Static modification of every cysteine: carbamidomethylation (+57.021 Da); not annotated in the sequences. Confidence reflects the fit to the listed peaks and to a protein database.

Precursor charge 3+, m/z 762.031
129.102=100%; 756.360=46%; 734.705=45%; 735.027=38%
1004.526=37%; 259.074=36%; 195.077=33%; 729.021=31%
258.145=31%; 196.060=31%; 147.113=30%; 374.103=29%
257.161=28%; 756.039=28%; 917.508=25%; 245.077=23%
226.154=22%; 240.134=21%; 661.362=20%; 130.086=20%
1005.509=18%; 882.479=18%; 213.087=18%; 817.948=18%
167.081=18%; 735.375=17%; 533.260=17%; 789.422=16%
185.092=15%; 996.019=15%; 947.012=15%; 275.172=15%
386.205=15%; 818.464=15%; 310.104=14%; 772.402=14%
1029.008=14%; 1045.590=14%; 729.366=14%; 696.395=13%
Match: EM[+15.9949]DEEDKAFKQKQKEEQK 99%
Modified residues: oxidation on M2 | Formula: C95H154N26O37S | Calculated mass: 2283.0689 Da | Matched intensity: 61% | Bond coverage: 12 of 17 | Taxon: Homo sapiens | Measured neutral mass: 2283.071 Da
Peak identities:
* 129.10 = y1-H2O
* 756.36 = parent-NH3^3
* 1004.53 = y16^2
* 259.07 = b2-H2O
* 258.15 = y2-NH3
* 147.11 = y1
* 374.10 = b3-H2O
* 257.16 = y2-H2O
* 756.04 = parent-H2O^3
* 917.51 = y7
* 661.36 = y5
* 130.09 = y1-NH3
* 882.48 = y14^2
* 213.09 = b2-CH4SO
* 817.95 = y13^2
* 533.26 = y4
* 789.42 = y6
* 947.01 = y15^2
* 275.17 = y2
* 386.21 = y3-H2O
* 772.40 = y6-NH3
* 1045.59 = y8
* 696.40 = y11^2

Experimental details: Species of origin: Homo sapiens. Protease for the digest: trypsin. Precursor fragmentation: HCD.